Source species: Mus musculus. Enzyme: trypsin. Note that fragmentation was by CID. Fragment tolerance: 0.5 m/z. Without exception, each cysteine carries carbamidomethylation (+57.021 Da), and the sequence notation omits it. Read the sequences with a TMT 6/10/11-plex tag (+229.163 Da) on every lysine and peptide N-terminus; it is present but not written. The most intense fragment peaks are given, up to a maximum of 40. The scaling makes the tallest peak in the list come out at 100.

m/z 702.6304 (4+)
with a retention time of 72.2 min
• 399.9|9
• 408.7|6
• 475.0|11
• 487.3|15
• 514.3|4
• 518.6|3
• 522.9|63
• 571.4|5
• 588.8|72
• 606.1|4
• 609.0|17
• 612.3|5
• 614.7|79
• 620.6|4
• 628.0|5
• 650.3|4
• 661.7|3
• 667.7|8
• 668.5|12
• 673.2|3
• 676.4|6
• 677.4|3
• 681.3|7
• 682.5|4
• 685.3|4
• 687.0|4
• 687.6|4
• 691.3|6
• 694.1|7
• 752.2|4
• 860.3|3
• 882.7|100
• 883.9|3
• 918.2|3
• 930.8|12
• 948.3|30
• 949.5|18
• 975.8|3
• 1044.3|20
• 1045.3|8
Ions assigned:
ion	m/z
y8+	948.3
y8++	475.0
y13++	882.7
y13+++	588.8
y14++	918.2
b7++	487.3
b8+	1044.3
b8++	522.9
b10++	628.0
b13++	930.8
y8+ isotope	949.5
b8+ isotope	1045.3
Shortlist:
* VGDENDNAPIFTKPVYEVSVR - very likely
Precursor mass error: +0.6 ppm
Explained intensity: 61%
Bonds covered: 4 of 20
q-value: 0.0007
Species: Mus musculus